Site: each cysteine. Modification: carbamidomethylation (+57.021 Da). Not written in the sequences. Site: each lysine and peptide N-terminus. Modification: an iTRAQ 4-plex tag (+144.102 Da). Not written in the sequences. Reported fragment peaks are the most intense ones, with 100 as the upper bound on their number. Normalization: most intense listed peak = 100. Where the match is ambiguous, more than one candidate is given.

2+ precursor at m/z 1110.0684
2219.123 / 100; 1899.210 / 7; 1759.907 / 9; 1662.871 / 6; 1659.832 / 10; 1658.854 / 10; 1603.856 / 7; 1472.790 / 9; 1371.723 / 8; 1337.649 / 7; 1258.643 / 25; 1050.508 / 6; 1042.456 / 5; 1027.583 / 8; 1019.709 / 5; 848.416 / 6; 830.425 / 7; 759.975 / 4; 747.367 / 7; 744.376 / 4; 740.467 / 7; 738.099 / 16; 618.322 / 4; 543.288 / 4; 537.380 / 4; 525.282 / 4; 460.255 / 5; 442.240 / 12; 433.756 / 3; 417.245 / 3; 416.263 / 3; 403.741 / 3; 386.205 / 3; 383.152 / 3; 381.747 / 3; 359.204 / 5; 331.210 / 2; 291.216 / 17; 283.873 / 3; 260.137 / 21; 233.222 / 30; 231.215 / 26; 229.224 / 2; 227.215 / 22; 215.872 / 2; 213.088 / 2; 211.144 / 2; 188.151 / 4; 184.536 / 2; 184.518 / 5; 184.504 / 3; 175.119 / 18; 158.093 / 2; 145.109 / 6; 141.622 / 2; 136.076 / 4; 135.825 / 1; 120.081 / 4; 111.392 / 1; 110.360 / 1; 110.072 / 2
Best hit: DVTTGETLCAESAPIILER, firm
Matched intensity: 33% | Protein: Elongation factor G (fusA, Q5F5S3) | Protein positions: 389-407 | Stretches of unproven order: C9-A10, E11-A13, P14-I16, L17-E18
Peak identities: y11 1258.643, b1 260.137, y1 175.119, b3-H2O 442.240, y15 1658.854, y13 1472.790, y16 1759.907, y12 1371.723, y9 1027.583, y6 740.467, b6 747.367, b7 848.416, whole tag 145.109, b2 359.204, b3 460.255, b4-H2O 543.288, b5 618.322, y3 417.245, a2 331.210, y1-NH3 158.093

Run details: Species sampled: Neisseria gonorrhoeae. Proteolysis: trypsin. The experiment used Q Exactive as its mass spectrometer.